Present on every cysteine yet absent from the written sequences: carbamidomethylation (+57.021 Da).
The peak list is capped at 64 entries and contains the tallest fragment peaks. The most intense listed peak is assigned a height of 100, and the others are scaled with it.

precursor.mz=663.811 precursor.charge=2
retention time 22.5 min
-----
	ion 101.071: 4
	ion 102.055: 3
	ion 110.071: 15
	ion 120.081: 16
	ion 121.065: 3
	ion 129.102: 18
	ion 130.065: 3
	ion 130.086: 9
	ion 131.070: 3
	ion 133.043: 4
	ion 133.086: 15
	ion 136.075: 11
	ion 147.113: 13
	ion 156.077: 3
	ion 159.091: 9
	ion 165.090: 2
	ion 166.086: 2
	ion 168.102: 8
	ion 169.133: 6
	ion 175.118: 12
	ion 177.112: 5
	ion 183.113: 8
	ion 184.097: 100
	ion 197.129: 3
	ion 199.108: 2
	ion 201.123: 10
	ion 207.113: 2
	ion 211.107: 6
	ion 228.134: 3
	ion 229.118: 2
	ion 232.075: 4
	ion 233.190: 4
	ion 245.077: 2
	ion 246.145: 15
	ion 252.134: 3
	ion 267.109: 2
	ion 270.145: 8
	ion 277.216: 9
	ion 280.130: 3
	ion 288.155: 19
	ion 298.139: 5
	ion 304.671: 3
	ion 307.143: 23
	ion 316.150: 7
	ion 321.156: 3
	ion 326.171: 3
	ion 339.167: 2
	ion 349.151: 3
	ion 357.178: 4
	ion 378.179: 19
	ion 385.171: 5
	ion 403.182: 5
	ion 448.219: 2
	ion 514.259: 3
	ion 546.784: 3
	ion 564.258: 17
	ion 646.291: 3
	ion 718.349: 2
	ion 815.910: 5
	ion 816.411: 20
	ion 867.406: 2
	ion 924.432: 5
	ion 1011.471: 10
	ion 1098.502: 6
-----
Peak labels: 147.113 is y1 +K; 307.143 is y2 +C; 378.179 is y3 +A; 564.258 is y4 +W; 924.432 is y8; 1011.471 is y9 +S; 1098.502 is y10 +S; 316.150 is b2 +K[+100.0160]S; 403.182 is b3 +S; 129.102 is y1-H2O; 130.086 is y1-NH3; 298.139 is b2-H2O; 385.171 is b3-H2O; 201.123 is a1; 288.155 is a2; 349.151 is SGGF internal; 120.081 is imm(F); 133.043 is imm(C(cam)); 159.091 is imm(W)
Suggested sequence: K[+100.0160]SSGGFVWACK - 90%
Modifications: succinylation on K1 | Theoretical neutral mass: 1325.6074 Da | Bonds covered: 7 of 10 | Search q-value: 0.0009 | Source protein: Isocitrate dehydrogenase [NADP], mitochondrial (Idh2, P54071) | Peptide ends: one end was not made by the enzyme

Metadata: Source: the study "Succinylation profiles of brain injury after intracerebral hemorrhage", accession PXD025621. Sampled organism(s): Mus musculus. Recorded for this sample: strain: C57BL/6; material: brain tissue; treatment: sham (saline injection); time: 3 days after surgery; extract: succinyllysine-enriched peptides. Proteins were subjected to digestion with trypsin. Fragment spectra were generated by HCD and measured on Q Exactive HF.